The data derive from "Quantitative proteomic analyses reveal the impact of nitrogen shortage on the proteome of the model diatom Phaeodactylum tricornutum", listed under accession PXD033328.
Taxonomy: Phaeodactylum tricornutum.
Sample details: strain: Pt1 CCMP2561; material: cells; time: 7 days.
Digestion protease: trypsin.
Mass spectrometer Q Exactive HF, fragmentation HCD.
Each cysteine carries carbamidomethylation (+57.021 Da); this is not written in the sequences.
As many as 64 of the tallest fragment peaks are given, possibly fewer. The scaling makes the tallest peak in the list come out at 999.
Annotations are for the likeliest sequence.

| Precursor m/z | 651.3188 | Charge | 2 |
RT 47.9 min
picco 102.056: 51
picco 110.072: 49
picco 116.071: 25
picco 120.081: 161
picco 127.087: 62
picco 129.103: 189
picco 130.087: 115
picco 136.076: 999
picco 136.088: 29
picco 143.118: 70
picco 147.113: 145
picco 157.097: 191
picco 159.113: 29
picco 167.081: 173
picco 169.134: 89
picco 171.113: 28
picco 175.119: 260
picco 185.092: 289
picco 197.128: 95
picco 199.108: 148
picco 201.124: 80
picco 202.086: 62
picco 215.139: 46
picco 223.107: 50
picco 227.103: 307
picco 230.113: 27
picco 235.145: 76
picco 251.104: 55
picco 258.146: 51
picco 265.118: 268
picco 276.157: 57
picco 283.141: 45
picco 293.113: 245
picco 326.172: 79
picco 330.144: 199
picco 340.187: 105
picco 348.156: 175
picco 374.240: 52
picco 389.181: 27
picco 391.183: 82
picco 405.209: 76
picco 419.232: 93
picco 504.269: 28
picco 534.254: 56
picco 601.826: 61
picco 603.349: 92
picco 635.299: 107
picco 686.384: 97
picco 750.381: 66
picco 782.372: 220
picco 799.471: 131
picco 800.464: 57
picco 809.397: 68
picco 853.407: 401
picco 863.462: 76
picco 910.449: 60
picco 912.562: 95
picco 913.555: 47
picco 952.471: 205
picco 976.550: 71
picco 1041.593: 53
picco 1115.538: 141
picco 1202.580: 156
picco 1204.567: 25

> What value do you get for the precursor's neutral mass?
1300.623 Da, where the mass equals 2 times (m/z − 1.00728).

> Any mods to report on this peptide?
No, there is none to report.

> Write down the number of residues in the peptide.
The peptide has 11 residues.

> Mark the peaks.
147.113 is y1; 276.157 is y2; 391.183 is y3; 504.269 is y4; 326.172 is y5(2+); 809.397 is y7; 405.209 is y7(2+); 910.449 is y8; 293.113 is b2; 129.103 is y1-H2O; 130.087 is y1-NH3; 258.146 is y2-H2O; 265.118 is a2; 419.232 is GTFI internal; 102.056 is imm(E); 120.081 is imm(F); 136.076 is imm(Y)

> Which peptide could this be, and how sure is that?
* YEVTGTFIDEK (99%)

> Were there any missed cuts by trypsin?
Zero.

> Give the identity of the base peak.
Assignment for m/z 136.076: imm(Y), i.e. the immonium ion of tyrosine.